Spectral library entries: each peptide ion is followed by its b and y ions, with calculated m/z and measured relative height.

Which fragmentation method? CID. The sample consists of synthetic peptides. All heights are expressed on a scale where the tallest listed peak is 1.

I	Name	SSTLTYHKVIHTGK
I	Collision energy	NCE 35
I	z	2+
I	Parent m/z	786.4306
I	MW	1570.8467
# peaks
276.1190=0.150 (b3)
305.1819=0.350 (y3)
389.2031=0.050 (b4)
442.2408=0.450 (y4)
460.2773=0.050 (y8^2)
490.2508=0.100 (b5)
555.3250=0.450 (y5)
592.3328=0.150 (y10^2)
634.3433=0.250 (b11^2)
648.8748=0.250 (y11^2)
653.3141=0.100 (b6)
654.3933=0.600 (y6)
684.8671=0.450 (b12^2)
699.3986=0.350 (y12^2)
713.3779=0.700 (b13^2)
790.3730=0.100 (b7)
918.4680=0.450 (b8)
919.5472=1.000 (y8)
1017.5364=0.400 (b9)
1082.6106=0.450 (y9)
1130.6205=0.800 (b10)
1183.6582=0.250 (y10)
1267.6793=0.400 (b11)
1296.7423=0.050 (y11)
1368.7271=0.100 (b12)
END

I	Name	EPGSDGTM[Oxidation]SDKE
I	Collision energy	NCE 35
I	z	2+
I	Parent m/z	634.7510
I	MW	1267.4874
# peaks
276.1554=0.171 (y2)
363.6524=0.026 (y6^2)
391.1823=0.118 (y3)
392.1631=0.026 (y7^2)
449.6766=0.290 (y8^2)
478.2144=0.434 (y4)
486.1831=0.026 (b5)
493.1926=0.053 (y9^2)
521.7033=0.290 (y10^2)
543.2045=0.211 (b6)
561.2244=0.066 (b11^2)
570.2297=0.197 (y11^2)
625.2498=1.000 (y5)
726.2974=0.079 (y6)
783.3189=0.592 (y7)
878.3196=0.013 (b9)
898.3458=0.276 (y8)
985.3779=0.039 (y9)
993.3466=0.053 (b10)
1042.3993=0.039 (y10)
1121.4415=0.026 (b11)
END

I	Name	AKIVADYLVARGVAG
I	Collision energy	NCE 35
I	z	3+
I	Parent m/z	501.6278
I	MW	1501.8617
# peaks
147.0764=0.020 (y2)
303.1663=0.030 (y4)
315.1901=0.040 (y7^2)
371.7321=0.010 (y8^2)
437.7553=0.100 (b8^2)
453.2638=0.090 (y9^2)
459.2674=0.020 (y5)
483.3289=0.040 (b5)
487.2895=0.160 (b9^2)
522.8080=0.020 (b10^2)
530.3045=0.120 (y6)
600.8586=0.180 (b11^2)
629.3729=0.130 (y7)
652.3721=0.010 (y13^2)
678.9036=1.000 (b13^2)
714.4221=0.290 (b14^2)
761.4192=0.030 (b7)
874.5033=0.050 (b8)
END

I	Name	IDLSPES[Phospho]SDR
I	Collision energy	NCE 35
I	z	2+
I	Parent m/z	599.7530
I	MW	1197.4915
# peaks
175.1190=0.020 (y1)
229.1183=0.110 (b2)
337.1131=0.040 (y5^2)
342.2024=0.170 (b3)
377.1779=0.020 (y3)
385.6395=0.160 (y6^2)
429.2344=0.320 (b4)
485.6975=0.360 (y8^2)
526.2871=0.020 (b5)
543.2110=0.080 (y9^2)
544.1763=0.060 (y4)
655.3297=0.040 (b6)
673.2189=0.100 (y5)
770.2717=1.000 (y6)
857.3036=0.460 (y7)
970.3878=0.200 (y8)
1024.3871=0.040 (b9)
1085.4147=0.040 (y9)
END

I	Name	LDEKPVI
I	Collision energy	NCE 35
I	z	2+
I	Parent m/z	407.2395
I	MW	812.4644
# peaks
132.1019=0.346 (y1)
229.1183=0.062 (b2)
231.1703=0.346 (y2)
292.1579=0.025 (b5^2)
328.2231=0.679 (y3)
341.6921=1.000 (b6^2)
350.6974=0.407 (y6^2)
358.1609=0.037 (b3)
456.3181=0.062 (y4)
486.2558=0.049 (b4)
583.3086=0.704 (b5)
585.3607=0.198 (y5)
682.3770=0.926 (b6)
700.3876=0.185 (y6)
END

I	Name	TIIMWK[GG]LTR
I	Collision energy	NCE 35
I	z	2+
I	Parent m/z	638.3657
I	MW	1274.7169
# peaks
215.1390=0.210 (b2)
276.1666=0.240 (y2)
328.2231=0.240 (b3)
389.2507=0.230 (y3)
409.2376=0.130 (y5^2)
459.2636=0.090 (b4)
474.7578=0.100 (y6^2)
500.7860=0.020 (b7^2)
531.2999=1.000 (y7^2)
551.3099=0.010 (b8^2)
587.8419=0.050 (y8^2)
631.3886=0.300 (y4)
645.3429=0.040 (b5)
817.4679=0.630 (y5)
887.4808=0.130 (b6)
948.5084=0.560 (y6)
1000.5648=0.180 (b7)
1061.5924=0.440 (y7)
1101.6125=0.130 (b8)
END

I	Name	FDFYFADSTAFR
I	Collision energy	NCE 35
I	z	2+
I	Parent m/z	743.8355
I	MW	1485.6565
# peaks
263.1026=0.050 (b2)
322.1874=0.090 (y2)
384.1878=0.020 (y7^2)
393.2245=0.160 (y3)
410.1711=0.260 (b3)
457.7220=0.040 (y8^2)
494.2722=0.170 (y4)
539.2536=0.040 (y9^2)
573.2344=0.220 (b4)
581.3042=0.270 (y5)
612.7878=0.230 (y10^2)
670.3013=0.050 (y11^2)
696.3311=0.470 (y6)
720.3028=0.300 (b5)
767.3682=0.800 (y7)
791.3399=0.170 (b6)
906.3668=0.150 (b7)
914.4366=1.000 (y8)
993.3989=0.090 (b8)
1077.5000=0.370 (y9)
1094.4465=0.080 (b9)
1165.4836=0.070 (b10)
1224.5684=0.140 (y10)
1312.5521=0.070 (b11)
END

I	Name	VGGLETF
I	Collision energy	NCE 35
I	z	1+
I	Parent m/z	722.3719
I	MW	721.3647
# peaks
214.1186=0.036 (b3)
267.1339=0.054 (y2)
327.2027=0.107 (b4)
396.1765=0.179 (y3)
456.2453=0.750 (b5)
509.2606=0.018 (y4)
557.2930=1.000 (b6)
566.2820=0.089 (y5)
623.3035=0.054 (y6)
END

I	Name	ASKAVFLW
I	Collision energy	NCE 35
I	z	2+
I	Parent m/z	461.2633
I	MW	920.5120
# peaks
159.0764=0.060 (b2)
205.0972=0.530 (y1)
287.1714=0.040 (b3)
318.1812=0.190 (y2)
358.2085=0.040 (b4)
359.2183=0.030 (b7^2)
425.7447=0.010 (y7^2)
457.2769=0.020 (b5)
564.3181=0.040 (y4)
604.3453=0.180 (b6)
635.3552=0.030 (y5)
717.4294=1.000 (b7)
763.4501=0.090 (y6)
END

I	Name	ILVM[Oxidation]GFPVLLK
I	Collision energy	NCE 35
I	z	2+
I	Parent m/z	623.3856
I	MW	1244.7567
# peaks
227.1754=0.120 (b2)
260.1969=0.020 (y2)
326.2438=0.070 (b3)
373.2809=0.060 (y3)
460.7673=0.070 (y8^2)
472.3493=0.020 (y4)
473.2792=0.110 (b4)
510.3015=1.000 (y9^2)
530.3007=0.040 (b5)
566.8436=0.270 (y10^2)
569.4021=0.210 (y5)
677.3691=0.090 (b6)
716.4705=0.070 (y6)
773.4920=0.400 (y7)
774.4219=0.170 (b7)
873.4903=0.050 (b8)
920.5274=0.420 (y8)
986.5743=0.070 (b9)
1019.5958=0.280 (y9)
1099.6584=0.070 (b10)
1132.6798=0.020 (y10)
END

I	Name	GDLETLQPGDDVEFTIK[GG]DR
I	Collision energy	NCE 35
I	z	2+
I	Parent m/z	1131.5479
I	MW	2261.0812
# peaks
516.2300=0.020 (b5)
532.2838=0.040 (y3)
629.3141=0.080 (b6)
645.3679=0.020 (y4)
746.4155=0.060 (y5)
753.3652=0.040 (y12^2)
757.3727=0.090 (b7)
817.3945=0.010 (y13^2)
893.4839=0.070 (y6)
924.4603=0.030 (y15^2)
1022.5266=0.060 (y7)
1045.5237=0.060 (y17^2)
1103.0371=0.010 (y18^2)
1121.5950=0.030 (y8)
1236.6219=0.050 (y9)
1240.5692=0.010 (b12)
1351.6488=0.020 (y10)
1369.6118=0.010 (b13)
1408.6703=0.040 (y11)
1505.7230=1.000 (y12)
1516.6802=0.010 (b14)
1617.7279=0.040 (b15)
1633.7816=0.060 (y13)
1730.8119=0.010 (b16)
1746.8657=0.020 (y14)
END